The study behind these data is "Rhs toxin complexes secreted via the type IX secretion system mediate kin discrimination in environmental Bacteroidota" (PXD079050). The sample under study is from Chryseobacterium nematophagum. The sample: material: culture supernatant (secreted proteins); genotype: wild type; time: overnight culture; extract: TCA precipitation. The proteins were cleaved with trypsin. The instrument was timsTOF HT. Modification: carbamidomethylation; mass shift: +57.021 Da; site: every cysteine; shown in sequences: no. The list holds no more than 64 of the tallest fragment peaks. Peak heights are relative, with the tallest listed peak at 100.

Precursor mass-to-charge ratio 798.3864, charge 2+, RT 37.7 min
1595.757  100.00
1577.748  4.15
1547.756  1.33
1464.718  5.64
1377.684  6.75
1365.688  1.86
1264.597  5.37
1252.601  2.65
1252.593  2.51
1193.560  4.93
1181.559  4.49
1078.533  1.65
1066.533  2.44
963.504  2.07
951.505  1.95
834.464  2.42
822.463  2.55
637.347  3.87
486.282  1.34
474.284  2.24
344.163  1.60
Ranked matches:
#1 [Formyl]-TNASNEEGKYWLR, 0.35
Measured neutral mass: 1594.758 Da
Fragment ions:
1595.757  100.00 [none]
1577.748  4.15 [none]
1547.756  1.33 [none]
1464.718  5.64 [none]
1377.684  6.75 [none]
1365.688  1.86 [none]
1264.597  5.37 [y10-NH3+]
1252.601  2.65 [none]
1252.593  2.51 [none]
1193.560  4.93 [none]
1181.559  4.49 [none]
1078.533  1.65 [none]
1066.533  2.44 [none]
963.504  2.07 [none]
951.505  1.95 [y7+]
834.464  2.42 [none]
822.463  2.55 [y6+]
637.347  3.87 [y4+]
486.282  1.34 [none]
474.284  2.24 [y3+]
344.163  1.60 [none]